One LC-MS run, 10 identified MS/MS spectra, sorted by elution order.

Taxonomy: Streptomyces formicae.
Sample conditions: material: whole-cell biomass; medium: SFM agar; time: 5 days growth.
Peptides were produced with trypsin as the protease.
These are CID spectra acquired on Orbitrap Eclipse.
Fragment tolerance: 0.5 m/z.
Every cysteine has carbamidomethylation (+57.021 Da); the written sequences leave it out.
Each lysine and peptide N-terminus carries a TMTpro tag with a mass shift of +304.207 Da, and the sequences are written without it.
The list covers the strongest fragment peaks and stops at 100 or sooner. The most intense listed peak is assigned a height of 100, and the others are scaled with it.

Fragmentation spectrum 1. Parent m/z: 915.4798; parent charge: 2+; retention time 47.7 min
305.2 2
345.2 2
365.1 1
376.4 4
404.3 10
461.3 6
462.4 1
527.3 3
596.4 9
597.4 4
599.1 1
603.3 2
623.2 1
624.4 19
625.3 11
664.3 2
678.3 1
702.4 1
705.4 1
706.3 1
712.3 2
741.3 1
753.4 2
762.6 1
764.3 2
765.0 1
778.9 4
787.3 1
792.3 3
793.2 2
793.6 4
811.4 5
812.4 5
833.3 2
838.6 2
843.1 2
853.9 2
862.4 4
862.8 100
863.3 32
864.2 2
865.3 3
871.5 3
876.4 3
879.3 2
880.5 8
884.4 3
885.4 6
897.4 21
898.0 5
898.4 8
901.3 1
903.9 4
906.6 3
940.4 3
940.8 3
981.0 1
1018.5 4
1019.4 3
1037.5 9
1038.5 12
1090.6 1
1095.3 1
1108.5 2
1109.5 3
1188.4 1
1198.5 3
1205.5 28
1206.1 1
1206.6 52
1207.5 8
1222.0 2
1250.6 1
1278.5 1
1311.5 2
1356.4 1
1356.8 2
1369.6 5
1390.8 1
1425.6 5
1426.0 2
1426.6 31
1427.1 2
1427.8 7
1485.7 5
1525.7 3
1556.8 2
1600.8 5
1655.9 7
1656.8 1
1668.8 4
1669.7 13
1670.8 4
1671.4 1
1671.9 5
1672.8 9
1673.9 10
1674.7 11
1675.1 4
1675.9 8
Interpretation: VGYPAPEAHEEAVR picked at isotope +1
Reliability: almost certain
Modified residues: only the fixed ones
Matched intensity: 16%
Order not fixed by the main ion series: P4-A5, A8-R14
What each peak is: a1 (376.4), b1 (404.3), b2 (461.3), b2 isotope (462.4), a3 (596.4), b3 (624.4), y7 (811.4), b6-H2O (871.5), y8 (940.4), b7 (1018.5), y9 (1037.5), y11 (1205.5)

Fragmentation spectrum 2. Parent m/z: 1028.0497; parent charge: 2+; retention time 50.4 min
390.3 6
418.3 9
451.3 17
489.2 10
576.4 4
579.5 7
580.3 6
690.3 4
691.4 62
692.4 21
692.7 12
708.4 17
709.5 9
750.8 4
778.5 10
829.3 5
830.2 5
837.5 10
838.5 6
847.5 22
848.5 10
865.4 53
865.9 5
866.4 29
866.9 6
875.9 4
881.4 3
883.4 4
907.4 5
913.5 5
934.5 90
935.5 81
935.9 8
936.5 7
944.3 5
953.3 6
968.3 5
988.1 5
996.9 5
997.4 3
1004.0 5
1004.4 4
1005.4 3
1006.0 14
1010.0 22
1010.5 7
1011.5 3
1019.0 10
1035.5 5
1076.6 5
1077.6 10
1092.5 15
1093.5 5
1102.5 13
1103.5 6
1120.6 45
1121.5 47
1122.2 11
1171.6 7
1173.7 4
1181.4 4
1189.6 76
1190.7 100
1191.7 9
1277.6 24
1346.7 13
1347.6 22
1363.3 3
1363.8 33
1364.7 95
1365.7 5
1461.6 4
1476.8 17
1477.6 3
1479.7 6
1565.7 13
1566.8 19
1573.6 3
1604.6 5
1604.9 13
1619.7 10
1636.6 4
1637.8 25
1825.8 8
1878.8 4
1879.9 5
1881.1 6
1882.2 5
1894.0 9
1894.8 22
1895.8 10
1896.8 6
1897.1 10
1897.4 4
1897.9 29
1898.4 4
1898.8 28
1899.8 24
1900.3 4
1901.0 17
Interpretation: LASDSSPGTPEEQK picked at isotope +1
Reliability: highly likely
Modified residues: only the fixed ones
Matched intensity: 39%
Order not fixed by the main ion series: none
What each peak is: a1 (390.3), b1 (418.3), y1 (451.3), b2 (489.2), b3 (576.4), y2 (579.5), b4 (691.4), b4 isotope (692.4), y3 (708.4), y3 isotope (709.5), b5 (778.5), y4 (837.5), y4 isotope (838.5), b6-H2O (847.5), b6-H2O isotope (848.5), b6 (865.4), y5 (934.5), y6 (1035.5), y7 (1092.5), y7 isotope (1093.5), b9-H2O (1102.5), b9-H2O isotope (1103.5), b9 (1120.6), y8-H2O (1171.6), y8 (1189.6), b11 (1346.7), y10 (1363.8), y12 (1565.7), y13-NH3 (1619.7)

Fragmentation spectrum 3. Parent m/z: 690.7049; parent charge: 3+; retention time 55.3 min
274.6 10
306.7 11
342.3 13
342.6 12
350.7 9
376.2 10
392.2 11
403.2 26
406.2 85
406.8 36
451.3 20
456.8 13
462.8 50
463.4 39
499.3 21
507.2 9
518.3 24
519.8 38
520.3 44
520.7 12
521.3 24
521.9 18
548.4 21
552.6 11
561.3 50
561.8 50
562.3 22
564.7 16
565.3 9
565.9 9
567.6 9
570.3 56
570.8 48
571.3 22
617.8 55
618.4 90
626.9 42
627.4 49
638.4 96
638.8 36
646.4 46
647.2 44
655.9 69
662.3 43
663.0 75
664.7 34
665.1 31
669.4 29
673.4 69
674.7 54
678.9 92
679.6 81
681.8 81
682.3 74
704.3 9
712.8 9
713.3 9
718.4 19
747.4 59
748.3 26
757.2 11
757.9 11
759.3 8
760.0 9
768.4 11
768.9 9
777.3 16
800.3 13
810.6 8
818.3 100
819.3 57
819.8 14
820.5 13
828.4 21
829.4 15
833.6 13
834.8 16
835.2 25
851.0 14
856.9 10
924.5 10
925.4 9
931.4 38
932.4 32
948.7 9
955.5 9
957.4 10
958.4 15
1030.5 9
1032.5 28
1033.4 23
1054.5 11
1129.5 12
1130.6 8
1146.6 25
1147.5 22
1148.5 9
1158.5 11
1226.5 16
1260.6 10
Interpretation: GHLAQLNTIATQN[Deamidated]GGNR
Reliability: highly likely
Modified residues: deamidation on N13
Matched intensity: 30%
Order not fixed by the main ion series: G1-H2, G14-N16
What each peak is: b3 2+ (306.7), b4 2+ (342.3), y4 (403.2), b5 2+ (406.2), b6 2+ (462.8), b2 (499.3), y5 (518.3), b7 2+ (519.8), b8 2+ (570.3), b9 2+ (626.9), y6 (646.4), b10 2+ (662.3), b11 2+ (712.8), y7 (747.4), y7 isotope (748.3), y8 (818.3), y8 isotope (819.3), b13 2+ (834.8), b6 (924.5), y9 (931.4), b16 2+ (948.7), y10 (1032.5), y10 isotope (1033.4), y11 (1146.6), y11 isotope (1147.5)

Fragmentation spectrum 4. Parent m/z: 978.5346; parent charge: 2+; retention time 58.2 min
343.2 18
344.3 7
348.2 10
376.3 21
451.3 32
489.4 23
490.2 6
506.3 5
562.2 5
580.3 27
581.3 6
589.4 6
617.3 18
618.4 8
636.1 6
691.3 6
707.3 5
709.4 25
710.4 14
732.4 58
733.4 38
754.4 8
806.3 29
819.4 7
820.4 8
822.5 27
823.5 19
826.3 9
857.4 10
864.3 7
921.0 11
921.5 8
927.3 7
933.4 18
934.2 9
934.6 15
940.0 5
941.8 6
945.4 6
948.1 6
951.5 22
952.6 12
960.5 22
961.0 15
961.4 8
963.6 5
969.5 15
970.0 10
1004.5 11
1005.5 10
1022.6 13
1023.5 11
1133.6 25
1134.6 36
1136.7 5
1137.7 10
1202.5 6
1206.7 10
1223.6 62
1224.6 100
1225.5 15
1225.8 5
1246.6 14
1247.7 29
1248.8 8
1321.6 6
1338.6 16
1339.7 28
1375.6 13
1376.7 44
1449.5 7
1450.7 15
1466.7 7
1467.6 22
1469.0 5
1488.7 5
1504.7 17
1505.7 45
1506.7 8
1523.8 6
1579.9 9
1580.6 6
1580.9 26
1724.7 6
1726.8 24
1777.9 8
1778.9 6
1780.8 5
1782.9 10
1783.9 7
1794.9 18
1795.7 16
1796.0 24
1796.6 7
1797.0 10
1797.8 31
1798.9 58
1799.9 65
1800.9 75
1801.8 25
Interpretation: ALQDSNAELEEK picked at isotope +1
Reliability: almost certain
Modified residues: only the fixed ones
Matched intensity: 32%
Order not fixed by the main ion series: none
What each peak is: a1 (348.2), b1 (376.3), y1 (451.3), b2 (489.4), b2 isotope (490.2), y2-H2O (562.2), y2 (580.3), y2 isotope (581.3), a3 (589.4), b3 (617.3), b3 isotope (618.4), y3-H2O (691.3), y3 (709.4), y3 isotope (710.4), b4 (732.4), b5 (819.4), y4 (822.5), b6 (933.4), y5 (951.5), y5 isotope (952.6), b7 (1004.5), y6 (1022.6), y6 isotope (1023.5), b8 (1133.6), y7 (1136.7), y8 (1223.6), b9 (1246.6), y9-NH3 (1321.6), y9 (1338.6), b10 (1375.6), y10 (1466.7), b11 (1504.7), y11 (1579.9)

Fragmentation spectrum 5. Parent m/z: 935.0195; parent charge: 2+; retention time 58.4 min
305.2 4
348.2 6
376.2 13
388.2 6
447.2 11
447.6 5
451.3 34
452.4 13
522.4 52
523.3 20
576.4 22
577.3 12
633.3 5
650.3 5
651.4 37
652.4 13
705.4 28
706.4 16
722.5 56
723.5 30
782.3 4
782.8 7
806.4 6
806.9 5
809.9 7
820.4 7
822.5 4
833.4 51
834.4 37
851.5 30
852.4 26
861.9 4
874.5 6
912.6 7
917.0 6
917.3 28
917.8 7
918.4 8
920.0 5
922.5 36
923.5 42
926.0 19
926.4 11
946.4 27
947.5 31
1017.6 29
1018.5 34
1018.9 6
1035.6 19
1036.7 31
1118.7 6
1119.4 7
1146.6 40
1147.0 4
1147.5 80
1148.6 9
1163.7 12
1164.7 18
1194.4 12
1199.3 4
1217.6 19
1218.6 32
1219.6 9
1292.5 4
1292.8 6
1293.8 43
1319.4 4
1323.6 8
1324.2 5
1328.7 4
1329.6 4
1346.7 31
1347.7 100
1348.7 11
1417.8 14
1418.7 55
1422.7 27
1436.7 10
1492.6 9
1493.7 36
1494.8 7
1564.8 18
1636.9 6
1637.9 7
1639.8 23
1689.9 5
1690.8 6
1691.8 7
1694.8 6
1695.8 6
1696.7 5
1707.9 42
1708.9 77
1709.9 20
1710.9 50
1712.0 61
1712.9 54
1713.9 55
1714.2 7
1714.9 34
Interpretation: AAEEQLAEAEAK picked at isotope +1
Reliability: almost certain
Modified residues: only the fixed ones
Matched intensity: 33%
Order not fixed by the main ion series: none
What each peak is: a1 (348.2), b1 (376.2), b2 (447.2), y1 (451.3), y1 isotope (452.4), y2 (522.4), y2 isotope (523.3), b3 (576.4), y3-H2O (633.3), y3 (651.4), y3 isotope (652.4), b4 (705.4), b4 isotope (706.4), y4 (722.5), y4 isotope (723.5), b5 (833.4), y5 (851.5), y6 (922.5), b6 (946.4), b7 (1017.6), y7 (1035.6), a8 (1118.7), b8 (1146.6), y8 (1163.7), b9 (1217.6), b10-H2O (1328.7), b10 (1346.7), b11 (1417.8)

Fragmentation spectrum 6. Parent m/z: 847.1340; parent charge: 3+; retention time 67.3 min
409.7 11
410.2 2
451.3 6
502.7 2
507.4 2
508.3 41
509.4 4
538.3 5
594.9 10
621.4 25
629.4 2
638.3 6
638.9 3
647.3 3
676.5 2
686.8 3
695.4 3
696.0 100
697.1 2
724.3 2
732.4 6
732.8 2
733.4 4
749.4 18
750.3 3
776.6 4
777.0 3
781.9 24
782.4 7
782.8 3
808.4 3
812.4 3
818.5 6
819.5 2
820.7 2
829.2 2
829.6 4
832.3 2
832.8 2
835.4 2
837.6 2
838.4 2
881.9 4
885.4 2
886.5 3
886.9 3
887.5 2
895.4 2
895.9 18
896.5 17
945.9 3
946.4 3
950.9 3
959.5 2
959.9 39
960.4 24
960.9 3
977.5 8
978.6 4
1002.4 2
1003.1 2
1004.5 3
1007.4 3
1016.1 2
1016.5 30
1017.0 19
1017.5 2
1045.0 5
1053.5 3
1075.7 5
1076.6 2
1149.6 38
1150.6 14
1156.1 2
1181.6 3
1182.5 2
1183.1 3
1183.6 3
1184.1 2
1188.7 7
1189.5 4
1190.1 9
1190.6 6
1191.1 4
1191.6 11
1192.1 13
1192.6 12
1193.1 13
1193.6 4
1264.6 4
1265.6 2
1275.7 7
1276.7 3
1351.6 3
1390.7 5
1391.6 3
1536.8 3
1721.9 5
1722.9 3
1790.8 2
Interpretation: ERIDSVALSN[Deamidated]GDEVQIGK
Reliability: almost certain
Modified residues: deamidation on N10
Matched intensity: 62%
Order not fixed by the main ion series: R2-D4, S5-V6, G11-D12, E13-V14
What each peak is: b4 2+ (409.7), y1 (451.3), y2 (508.3), y2 isotope (509.4), b8 2+ (594.9), y3 (621.4), y10 2+ (676.5), b10 2+ (696.0), y11 2+ (732.8), y4 (749.4), y4 isotope (750.3), b12 2+ (781.9), b4 (818.5), b4 isotope (819.5), b14 2+ (895.9), b15 2+ (959.9), y6 (977.5), y6 isotope (978.6), b6 (1004.5), b16 2+ (1016.5), y17 2+ (1053.5), b7 (1075.7), b7 isotope (1076.6), y8 (1149.6), y8 isotope (1150.6), b8 (1188.7), b8 isotope (1189.5), y9 (1264.6), y9 isotope (1265.6), b9 (1275.7), b9 isotope (1276.7), y10 (1351.6), b10 (1390.7), b10 isotope (1391.6), y14 (1721.9), y14 isotope (1722.9), b14 (1790.8)

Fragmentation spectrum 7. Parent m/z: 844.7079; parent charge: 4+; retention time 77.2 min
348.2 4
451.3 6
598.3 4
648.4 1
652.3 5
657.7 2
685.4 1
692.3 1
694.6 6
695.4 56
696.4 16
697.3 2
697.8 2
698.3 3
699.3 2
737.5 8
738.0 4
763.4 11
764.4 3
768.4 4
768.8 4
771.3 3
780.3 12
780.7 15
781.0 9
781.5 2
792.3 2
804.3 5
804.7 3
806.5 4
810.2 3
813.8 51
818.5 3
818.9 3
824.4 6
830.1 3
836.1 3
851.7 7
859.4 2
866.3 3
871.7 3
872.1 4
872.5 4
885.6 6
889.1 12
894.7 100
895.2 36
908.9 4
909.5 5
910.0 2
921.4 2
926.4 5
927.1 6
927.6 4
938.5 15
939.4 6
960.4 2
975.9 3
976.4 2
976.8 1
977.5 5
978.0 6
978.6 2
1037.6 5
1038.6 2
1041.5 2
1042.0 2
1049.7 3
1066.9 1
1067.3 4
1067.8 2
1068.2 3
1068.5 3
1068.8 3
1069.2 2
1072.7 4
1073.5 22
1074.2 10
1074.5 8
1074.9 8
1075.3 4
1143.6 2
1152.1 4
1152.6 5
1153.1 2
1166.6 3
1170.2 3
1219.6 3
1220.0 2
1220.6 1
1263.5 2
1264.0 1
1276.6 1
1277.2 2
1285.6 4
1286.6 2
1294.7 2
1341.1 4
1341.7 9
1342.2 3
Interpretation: TLEDYFPN[Deamidated]KVHQQEVNEPFK
Reliability: highly likely
Modified residues: deamidation on N8
Matched intensity: 54%
Order not fixed by the main ion series: T1-E3, P7-N8
What each peak is: y1 (451.3), y2 (598.3), b3 (648.4), y3 (695.4), y3 isotope (696.4), b13 3+ (737.5), b4 (763.4), b4 isotope (764.4), y10 2+ (780.3), b15 3+ (813.8), y4 (824.4), y11 2+ (830.1), b17 3+ (894.7), b10 2+ (908.9), b5 (926.4), y5 (938.5), y5 isotope (939.4), b11 2+ (977.5), b6 (1073.5), y7 (1166.6), b14 2+ (1170.2), b15 2+ (1219.6), b8 (1285.6), b8 isotope (1286.6), y8 (1294.7), b17 2+ (1341.7)

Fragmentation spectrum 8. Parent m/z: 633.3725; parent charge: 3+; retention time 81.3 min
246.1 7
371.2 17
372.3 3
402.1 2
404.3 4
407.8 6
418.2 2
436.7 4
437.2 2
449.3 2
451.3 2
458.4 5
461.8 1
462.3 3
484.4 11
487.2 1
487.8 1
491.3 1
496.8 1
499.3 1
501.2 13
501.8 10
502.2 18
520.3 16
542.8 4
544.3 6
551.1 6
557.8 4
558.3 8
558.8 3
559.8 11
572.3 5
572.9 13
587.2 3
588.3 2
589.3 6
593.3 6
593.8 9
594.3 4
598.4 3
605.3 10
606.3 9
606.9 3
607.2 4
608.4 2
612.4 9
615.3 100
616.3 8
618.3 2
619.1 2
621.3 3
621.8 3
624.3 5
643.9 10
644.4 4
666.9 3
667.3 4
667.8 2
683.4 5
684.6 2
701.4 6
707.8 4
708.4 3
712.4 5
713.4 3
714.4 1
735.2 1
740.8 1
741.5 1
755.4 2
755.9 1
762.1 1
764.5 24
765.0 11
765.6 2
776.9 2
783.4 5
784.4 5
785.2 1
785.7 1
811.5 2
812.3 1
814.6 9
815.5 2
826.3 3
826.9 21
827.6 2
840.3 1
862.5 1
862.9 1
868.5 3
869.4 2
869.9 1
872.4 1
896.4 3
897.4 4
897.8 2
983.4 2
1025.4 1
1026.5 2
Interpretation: VPSLITN[Deamidated]GQAQLPVR
Reliability: highly likely
Modified residues: deamidation on N7
Matched intensity: 22%
Order not fixed by the main ion series: S3-L4, T6-N7, P13-R15
What each peak is: y3 (371.2), y3 isotope (372.3), b1 (404.3), y4 (484.4), b2 (501.2), y10 2+ (542.8), y5 (612.4), b10 2+ (643.9), y6 (683.4), y6 isotope (684.6), b4 (701.4), b12 2+ (764.5), y7 (811.5), b5 (814.6), b5 isotope (815.5), y8 (868.5), y8 isotope (869.4)

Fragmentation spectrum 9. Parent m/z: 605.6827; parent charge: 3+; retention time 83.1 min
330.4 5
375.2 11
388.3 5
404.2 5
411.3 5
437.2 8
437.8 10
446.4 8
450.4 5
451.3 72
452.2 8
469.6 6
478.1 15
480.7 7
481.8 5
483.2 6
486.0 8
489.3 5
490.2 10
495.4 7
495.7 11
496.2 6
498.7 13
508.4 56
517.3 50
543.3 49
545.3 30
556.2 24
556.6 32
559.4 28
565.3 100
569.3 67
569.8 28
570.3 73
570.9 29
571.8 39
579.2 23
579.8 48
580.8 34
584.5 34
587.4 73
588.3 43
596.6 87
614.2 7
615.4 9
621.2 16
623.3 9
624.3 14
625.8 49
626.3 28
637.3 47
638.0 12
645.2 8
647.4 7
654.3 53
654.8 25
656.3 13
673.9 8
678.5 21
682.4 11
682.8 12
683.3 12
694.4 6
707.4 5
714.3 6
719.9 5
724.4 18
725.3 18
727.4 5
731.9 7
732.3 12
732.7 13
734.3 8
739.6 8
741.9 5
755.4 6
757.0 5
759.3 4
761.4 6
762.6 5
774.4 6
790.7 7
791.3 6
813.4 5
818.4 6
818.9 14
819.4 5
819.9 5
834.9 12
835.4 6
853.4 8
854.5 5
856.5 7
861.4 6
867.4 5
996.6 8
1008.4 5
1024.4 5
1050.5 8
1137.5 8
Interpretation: AADYGITGVPGGK picked at isotope +1
Reliability: highly likely
Modified residues: only the fixed ones
Matched intensity: 26%
Order not fixed by the main ion series: A2-Y4, I6-T7, V9-P10
What each peak is: y1 (451.3), y1 isotope (452.2), b7 2+ (498.7), y2 (508.4), y8 2+ (517.3), y9 2+ (545.3), y3 (565.3), b10 2+ (625.8), b11 2+ (654.3), b12 2+ (682.8), b4-H2O (707.4), y12 2+ (719.9), y5 (761.4), y6 (818.4), b7 (996.6)

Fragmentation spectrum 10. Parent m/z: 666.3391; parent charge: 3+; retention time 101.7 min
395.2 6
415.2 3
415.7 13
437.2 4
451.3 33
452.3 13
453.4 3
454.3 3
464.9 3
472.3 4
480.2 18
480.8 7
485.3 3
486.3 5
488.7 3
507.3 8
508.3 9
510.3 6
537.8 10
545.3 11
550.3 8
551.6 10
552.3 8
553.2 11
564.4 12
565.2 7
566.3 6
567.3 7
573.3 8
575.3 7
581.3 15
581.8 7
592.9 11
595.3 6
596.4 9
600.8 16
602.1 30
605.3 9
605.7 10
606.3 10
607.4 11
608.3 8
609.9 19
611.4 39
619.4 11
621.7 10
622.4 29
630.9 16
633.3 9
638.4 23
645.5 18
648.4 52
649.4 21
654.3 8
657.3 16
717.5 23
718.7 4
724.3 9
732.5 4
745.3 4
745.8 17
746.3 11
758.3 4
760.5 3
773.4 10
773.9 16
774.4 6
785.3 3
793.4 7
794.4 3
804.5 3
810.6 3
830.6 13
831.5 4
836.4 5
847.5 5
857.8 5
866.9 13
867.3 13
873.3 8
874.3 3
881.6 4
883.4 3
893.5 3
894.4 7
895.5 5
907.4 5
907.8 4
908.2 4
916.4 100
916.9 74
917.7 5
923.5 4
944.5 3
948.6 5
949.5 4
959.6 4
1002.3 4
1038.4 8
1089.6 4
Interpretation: LIDALEDSDDVQNVF
Reliability: highly likely
Modified residues: only the fixed ones
Matched intensity: 22%
Order not fixed by the main ion series: L1-A4, Q12-N13
What each peak is: y4 (507.3), b7 2+ (537.8), b8 2+ (581.3), y5 (606.3), b4 (717.5), b4 isotope (718.7), b11 2+ (745.8), b5 (830.6), b5 isotope (831.5), y7 (836.4), b13 2+ (866.9), b14 2+ (916.4), y8 (923.5), b6 (959.6), y9 (1038.4)